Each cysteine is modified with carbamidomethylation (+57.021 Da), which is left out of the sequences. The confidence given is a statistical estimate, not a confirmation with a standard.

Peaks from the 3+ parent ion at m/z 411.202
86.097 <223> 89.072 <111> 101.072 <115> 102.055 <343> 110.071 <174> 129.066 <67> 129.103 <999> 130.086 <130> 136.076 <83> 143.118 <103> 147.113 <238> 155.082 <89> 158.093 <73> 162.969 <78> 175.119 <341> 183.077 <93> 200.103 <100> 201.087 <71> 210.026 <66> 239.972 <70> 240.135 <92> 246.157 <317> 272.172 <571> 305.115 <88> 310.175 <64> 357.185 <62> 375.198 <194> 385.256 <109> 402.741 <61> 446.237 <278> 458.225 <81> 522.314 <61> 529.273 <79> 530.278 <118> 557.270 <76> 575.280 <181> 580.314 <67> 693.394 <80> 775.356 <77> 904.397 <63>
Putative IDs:
  AQKEAEEAEAR | 99%
Modifications: none
Formula: C49H82N16O21
Intensity explained: 38%
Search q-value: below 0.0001
Observed mass: 1230.584 Da
Stretches of unproven order: A1-Q2, A5-E6
Marked peaks:
86.097 <223>[?] 89.072 <111>[?] 101.072 <115>[imm(Q)] 102.055 <343>[imm(E)] 110.071 <174>[?] 129.066 <67>[?] 129.103 <999>[?] 130.086 <130>[?] 136.076 <83>[?] 143.118 <103>[?] 147.113 <238>[?] 155.082 <89>[?] 158.093 <73>[y1-NH3] 162.969 <78>[?] 175.119 <341>[y1] 183.077 <93>[b2-NH3] 200.103 <100>[b2] 201.087 <71>[?] 210.026 <66>[?] 239.972 <70>[?] 240.135 <92>[?] 246.157 <317>[y2] 272.172 <571>[?] 305.115 <88>[?] 310.175 <64>[?] 357.185 <62>[y3-H2O] 375.198 <194>[y3] 385.256 <109>[?] 402.741 <61>[?] 446.237 <278>[y4] 458.225 <81>[KEAE internal] 522.314 <61>[?] 529.273 <79>[?] 530.278 <118>[?] 557.270 <76>[y5-H2O] 575.280 <181>[y5] 580.314 <67>[?] 693.394 <80>[?] 775.356 <77>[y7] 904.397 <63>[y8]

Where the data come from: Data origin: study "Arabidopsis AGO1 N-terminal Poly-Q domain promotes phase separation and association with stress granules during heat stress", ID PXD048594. The sample was sourced from Arabidopsis thaliana. The proteins underwent trypsin digestion. Data acquired on Q Exactive Plus.